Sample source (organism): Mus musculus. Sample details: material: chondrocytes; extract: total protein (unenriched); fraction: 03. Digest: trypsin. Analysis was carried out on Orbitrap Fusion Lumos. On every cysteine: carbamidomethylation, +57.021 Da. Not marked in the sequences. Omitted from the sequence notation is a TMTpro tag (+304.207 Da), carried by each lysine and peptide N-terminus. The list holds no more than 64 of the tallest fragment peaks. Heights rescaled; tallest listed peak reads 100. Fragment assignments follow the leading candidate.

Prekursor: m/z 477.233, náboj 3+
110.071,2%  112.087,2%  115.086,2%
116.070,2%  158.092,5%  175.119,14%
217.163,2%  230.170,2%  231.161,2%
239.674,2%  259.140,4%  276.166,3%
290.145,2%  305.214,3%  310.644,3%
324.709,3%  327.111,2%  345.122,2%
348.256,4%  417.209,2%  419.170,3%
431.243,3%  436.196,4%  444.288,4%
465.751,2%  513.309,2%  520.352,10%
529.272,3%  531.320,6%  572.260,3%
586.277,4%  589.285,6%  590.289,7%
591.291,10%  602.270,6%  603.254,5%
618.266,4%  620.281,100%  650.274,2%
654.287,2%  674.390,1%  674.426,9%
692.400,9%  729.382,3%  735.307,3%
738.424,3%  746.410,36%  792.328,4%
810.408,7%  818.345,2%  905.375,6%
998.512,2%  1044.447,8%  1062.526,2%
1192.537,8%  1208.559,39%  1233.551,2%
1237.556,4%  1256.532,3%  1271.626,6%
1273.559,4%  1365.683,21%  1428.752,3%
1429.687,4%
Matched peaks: 175.119 -> y1 +R, 276.166 -> y2 +T, 436.196 -> y3 +C, 620.281 -> y5 +PS, 310.644 -> y5^2, 735.307 -> y6 +D, 231.161 -> b1^2 +R, 810.408 -> b4 +SM[Oxidation]D, 158.092 -> y1-NH3, 259.140 -> y2-NH3, 419.170 -> y3-NH3, 602.270 -> y5-H2O, 603.254 -> y5-NH3, 818.345 -> y7-CH4SO, 905.375 -> y8-CH4SO, 531.320 -> b2-NH3, 746.410 -> b4-CH4SO, 1237.556 -> b8-H2O, 520.352 -> a2, 1429.687 -> p, 327.111 -> internal PSC-H2O, 345.122 -> internal PSC, 112.087 -> immonium R-NH3, 305.214 -> cleaved tag
Candidate: RSM[Oxidation]DPSCTR
Certainty: secure, 99%
Elemental formula: C49[13C]7H97N17[15N]2O20S2; Calculated monoisotopic mass: 1428.6774 Da; Matched intensity: 54%; Source protein: Myeloid-associated differentiation marker (Myadm, O35682); Location: 267-275; Species: Mus musculus; Stretches of unproven order: S2-M3, P5-S6